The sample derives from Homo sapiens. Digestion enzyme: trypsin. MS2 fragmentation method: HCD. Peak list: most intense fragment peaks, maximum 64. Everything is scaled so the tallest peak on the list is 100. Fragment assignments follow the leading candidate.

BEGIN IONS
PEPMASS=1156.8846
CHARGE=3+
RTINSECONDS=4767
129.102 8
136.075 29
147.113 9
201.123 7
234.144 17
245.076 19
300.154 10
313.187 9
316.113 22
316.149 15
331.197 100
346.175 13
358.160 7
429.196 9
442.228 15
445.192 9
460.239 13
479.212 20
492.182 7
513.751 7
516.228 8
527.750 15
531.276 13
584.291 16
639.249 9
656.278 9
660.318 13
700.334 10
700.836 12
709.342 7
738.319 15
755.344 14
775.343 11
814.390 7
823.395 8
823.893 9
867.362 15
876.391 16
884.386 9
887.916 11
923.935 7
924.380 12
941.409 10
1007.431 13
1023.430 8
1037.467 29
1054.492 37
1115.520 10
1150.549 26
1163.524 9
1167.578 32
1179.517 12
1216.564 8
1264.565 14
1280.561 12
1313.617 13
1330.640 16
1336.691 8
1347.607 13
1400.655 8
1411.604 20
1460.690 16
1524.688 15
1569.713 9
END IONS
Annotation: 147.113 y1 +K, 234.144 y2 +S, 331.197 y3 +P, 460.239 y4 +E, 531.276 y5 +A, 660.318 y6 +E, 775.343 y7 +D, 876.391 y8 +T, 1023.430 y9 +M[+15.9949], 1179.517 y11 +GV, 1280.561 y12 +T, 1411.604 y13 +M, 1524.688 y14 +I, 656.278 b5, 755.344 b6 +V, 884.386 b7 +E, 941.409 b8 +G, 1054.492 b9 +L, 527.750 b9++, 1167.578 b10 +L, 584.291 b10++, 1330.640 b11 +Y, 709.342 b12++ +S, 823.395 b14++ +LD, 887.916 b15++ +E, 1569.713 b28++, 129.102 y1-H2O, 313.187 y3-H2O, 442.228 y4-H2O, 1115.520 y11-CH4SO, 1216.564 y12-CH4SO, 1347.607 y13-CH4SO, 1460.690 y14-CH4SO, 492.182 b4-NH3, 639.249 b5-NH3, 738.319 b6-NH3, 867.362 b7-NH3, 924.380 b8-NH3, 1037.467 b9-NH3, 1150.549 b10-NH3, 1313.617 b11-NH3, 1400.655 b12-NH3, 700.334 b12-H2O++, 814.390 b14-H2O++, 201.123 SL internal, 245.076 DE internal, 300.154 EGL internal, 316.113 DEA internal, 316.149 SLD internal, 358.160 LDE internal, 429.196 LDEA internal, 445.192 SLDE internal, 479.212 YSLD internal, 136.075 immonium Y, 700.836 b12-H2O++ iso1, 823.893 b14++ iso1
Possible sequences: {"QENHFVEGLLYSLDEAVIMTGVM[+15.9949]TDEAEPSK": 0.50, "QENHFVEGLLYSLDEAVIM[+15.9949]TGVMTDEAEPSK": 0.45}
Protein match: Delta(24)-sterol reductase (DHCR24, Q15392) | Location: 262-292 | Taxon: Homo sapiens | Neutral mass: 3467.632 Da